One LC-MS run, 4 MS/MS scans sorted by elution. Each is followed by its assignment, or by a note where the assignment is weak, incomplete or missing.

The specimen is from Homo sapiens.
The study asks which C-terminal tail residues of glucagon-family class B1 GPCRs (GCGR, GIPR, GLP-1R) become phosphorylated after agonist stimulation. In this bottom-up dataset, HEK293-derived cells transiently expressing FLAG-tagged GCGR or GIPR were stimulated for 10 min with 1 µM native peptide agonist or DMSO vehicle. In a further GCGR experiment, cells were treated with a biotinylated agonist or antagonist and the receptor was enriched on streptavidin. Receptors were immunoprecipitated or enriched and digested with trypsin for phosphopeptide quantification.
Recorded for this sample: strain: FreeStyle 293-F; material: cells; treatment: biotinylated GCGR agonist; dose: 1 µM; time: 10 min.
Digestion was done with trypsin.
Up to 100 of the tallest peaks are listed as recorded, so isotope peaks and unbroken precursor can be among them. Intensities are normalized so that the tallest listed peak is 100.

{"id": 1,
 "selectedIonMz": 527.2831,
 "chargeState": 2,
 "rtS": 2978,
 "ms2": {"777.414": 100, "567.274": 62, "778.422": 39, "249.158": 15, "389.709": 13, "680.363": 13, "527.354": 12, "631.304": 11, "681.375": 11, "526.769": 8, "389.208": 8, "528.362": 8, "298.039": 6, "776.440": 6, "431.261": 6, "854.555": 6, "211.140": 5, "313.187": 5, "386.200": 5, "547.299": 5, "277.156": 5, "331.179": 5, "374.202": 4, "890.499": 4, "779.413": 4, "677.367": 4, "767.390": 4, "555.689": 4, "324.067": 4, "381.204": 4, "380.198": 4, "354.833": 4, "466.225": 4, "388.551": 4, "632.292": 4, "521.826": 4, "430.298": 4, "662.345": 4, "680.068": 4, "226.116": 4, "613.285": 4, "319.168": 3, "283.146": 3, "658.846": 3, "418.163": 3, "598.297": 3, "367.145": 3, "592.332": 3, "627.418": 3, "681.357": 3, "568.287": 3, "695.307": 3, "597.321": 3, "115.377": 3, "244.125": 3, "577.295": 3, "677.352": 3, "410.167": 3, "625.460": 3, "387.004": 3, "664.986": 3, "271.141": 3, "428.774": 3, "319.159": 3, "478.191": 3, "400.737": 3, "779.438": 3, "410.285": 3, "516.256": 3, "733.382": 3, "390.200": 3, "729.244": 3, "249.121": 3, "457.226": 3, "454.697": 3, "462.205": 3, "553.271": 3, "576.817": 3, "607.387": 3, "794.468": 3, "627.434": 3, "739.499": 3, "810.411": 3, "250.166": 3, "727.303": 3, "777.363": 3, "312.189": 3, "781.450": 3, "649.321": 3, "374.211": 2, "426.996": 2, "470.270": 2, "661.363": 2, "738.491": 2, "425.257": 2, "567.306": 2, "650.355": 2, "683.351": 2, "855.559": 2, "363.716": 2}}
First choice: YLPITFGDK
Confidence: 99%
Modifications: none; Molecular formula: C51H76N10O14; Share of listed intensity explained: 47%; Bonds covered: 6 of 8; From protein: Stalled ribosome sensor GCN1 (GCN1, Q92616); Measured neutral mass: 1052.552 Da; Stretches of unproven order: G7-K9
Matched peaks: 244.13: y2-H2O, 249.12: internal TF, 249.16: a2, 277.16: b2, 312.19: internal PIT, 319.16: y3, 374.21: b3, 380.20: y7-H2O++, 389.21: y7++, 466.23: y4, 567.27: y5, 631.30: internal PITFGD, 662.35: y6-H2O, 680.36: y6, 777.41: y7, 778.42: y7 13C, 890.50: y8

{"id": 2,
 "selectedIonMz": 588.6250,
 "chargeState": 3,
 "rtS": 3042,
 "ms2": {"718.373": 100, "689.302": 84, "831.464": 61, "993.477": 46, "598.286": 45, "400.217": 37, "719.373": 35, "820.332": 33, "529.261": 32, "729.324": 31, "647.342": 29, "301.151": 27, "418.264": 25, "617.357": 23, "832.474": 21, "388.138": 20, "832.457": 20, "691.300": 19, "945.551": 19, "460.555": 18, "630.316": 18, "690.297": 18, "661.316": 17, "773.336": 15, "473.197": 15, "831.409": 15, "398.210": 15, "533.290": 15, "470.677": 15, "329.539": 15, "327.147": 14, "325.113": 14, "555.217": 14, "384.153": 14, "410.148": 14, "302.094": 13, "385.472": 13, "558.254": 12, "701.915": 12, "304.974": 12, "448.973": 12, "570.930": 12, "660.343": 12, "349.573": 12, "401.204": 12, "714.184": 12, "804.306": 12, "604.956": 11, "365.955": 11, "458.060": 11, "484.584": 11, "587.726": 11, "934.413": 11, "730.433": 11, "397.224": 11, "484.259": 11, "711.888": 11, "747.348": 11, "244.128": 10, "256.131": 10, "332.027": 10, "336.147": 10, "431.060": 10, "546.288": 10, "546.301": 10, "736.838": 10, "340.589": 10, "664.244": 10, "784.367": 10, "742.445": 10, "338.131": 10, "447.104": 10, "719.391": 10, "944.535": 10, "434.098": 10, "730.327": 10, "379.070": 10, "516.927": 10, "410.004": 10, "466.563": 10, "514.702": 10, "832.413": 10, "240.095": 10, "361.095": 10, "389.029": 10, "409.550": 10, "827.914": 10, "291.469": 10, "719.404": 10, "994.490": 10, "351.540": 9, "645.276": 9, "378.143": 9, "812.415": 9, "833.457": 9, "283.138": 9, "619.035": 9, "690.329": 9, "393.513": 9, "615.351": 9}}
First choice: [Carbamidomethyl]-VSGVEC[Carbamidomethyl]MIIANDATVK
Confidence: 75%
Not ruled out: something else 25%
Measured neutral mass: 1762.853 Da
Matched peaks: 244.13: b2, 283.14: b3-H2O, 301.15: b3, 400.22: b4, 418.26: y4, 529.26: b5, 533.29: y5, 630.32: y6-NH3, 647.34: y6, 689.30: b6, 718.37: y7, 719.37: y7 13C, 820.33: b7, 831.46: y8, 832.47: y8 13C, 944.54: y9

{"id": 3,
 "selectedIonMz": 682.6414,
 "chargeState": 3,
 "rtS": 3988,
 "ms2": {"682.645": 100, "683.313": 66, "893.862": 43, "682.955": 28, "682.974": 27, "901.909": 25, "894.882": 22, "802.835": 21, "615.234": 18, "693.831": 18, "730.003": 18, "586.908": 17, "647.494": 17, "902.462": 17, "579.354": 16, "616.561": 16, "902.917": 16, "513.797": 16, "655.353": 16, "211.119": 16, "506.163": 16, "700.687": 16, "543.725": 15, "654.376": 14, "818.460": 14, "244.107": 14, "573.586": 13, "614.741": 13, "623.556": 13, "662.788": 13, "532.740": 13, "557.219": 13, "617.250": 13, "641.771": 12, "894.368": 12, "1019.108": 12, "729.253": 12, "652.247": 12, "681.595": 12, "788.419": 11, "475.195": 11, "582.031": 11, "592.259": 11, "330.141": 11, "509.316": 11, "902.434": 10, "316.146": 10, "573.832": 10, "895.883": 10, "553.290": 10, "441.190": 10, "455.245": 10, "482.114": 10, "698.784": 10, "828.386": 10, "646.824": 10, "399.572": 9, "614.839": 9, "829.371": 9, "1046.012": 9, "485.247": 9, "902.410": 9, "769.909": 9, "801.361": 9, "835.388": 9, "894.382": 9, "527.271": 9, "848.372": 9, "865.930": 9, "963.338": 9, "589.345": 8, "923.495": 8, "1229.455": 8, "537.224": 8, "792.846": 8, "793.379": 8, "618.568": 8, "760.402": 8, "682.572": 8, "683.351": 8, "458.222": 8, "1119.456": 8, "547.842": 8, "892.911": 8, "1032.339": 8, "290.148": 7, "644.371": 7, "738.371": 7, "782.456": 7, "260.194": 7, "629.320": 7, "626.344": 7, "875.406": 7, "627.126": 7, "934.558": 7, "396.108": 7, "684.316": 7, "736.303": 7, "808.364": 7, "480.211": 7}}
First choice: GWFDAEGQALDGVSISDLK, carrying a calcium ion in place of two protons (+37.947 Da) at an undetermined site
Confidence: 30%
Not ruled out: something else 70%
Measured neutral mass: 2044.902 Da
Matched peaks: 244.11: b2, 260.19: y2, 644.37: y6-H2O, 682.65: p+++, 682.97: p+++ 13C, 818.46: y8, 828.39: y16++, 892.91: y17-H2O++, 901.91: y17++, 902.41: y17++ 13C, 902.92: y17++ 13C2

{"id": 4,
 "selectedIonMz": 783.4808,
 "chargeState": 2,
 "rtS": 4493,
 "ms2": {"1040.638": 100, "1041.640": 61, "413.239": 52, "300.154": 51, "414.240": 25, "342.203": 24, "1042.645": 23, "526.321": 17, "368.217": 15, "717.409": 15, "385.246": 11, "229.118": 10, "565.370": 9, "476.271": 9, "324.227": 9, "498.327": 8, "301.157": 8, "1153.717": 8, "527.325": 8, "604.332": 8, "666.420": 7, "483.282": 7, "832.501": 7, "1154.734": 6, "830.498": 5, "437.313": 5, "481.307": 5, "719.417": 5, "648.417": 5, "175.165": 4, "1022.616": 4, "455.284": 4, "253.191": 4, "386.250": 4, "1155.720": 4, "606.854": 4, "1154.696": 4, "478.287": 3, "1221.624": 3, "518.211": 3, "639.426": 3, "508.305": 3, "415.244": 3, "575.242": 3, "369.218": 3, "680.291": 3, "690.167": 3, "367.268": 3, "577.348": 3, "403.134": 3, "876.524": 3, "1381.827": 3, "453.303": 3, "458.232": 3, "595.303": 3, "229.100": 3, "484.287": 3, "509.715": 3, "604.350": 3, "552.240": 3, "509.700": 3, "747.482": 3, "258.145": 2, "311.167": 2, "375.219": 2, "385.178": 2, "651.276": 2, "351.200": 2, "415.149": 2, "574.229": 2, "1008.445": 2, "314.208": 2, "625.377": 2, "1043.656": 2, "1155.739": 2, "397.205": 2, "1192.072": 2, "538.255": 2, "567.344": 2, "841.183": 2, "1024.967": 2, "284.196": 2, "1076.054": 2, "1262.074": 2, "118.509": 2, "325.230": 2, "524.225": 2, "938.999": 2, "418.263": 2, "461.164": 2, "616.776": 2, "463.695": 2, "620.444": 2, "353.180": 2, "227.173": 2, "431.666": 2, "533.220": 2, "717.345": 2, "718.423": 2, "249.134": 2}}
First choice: ALDLLPLLIQTVEK
Confidence: 99%
Modifications: none; Molecular formula: C73H128N16O21; Share of listed intensity explained: 71%; Bonds covered: 9 of 13; From protein: Stalled ribosome sensor GCN1 (GCN1, Q92616); Measured neutral mass: 1564.947 Da; Stretches of unproven order: A1-L2, P6-L7, V12-K14
Matched peaks: 227.17: internal LL, 229.12: internal LD, 258.15: y2-H2O, 300.15: b3, 301.16: b3 13C, 324.23: internal LLP, 325.23: internal LLP 13C, 342.20: internal LDL, 375.22: y3, 385.25: a4, 386.25: a4 13C, 413.24: b4, 414.24: b4 13C, 415.24: b4 13C2, 437.31: internal LLPL, 455.28: internal LDLL, 476.27: y4, 498.33: a5, 508.31: b5-H2O, 526.32: b5, 527.33: b5 13C, 565.37: internal PLLIQ, 604.33: y5, 666.42: internal PLLIQT, 717.41: y6, 830.50: y7, 1022.62: y9-H2O, 1040.64: y9, 1041.64: y9 13C, 1042.65: y9 13C2, 1043.66: y9 13C3, 1153.72: y10, 1381.83: y12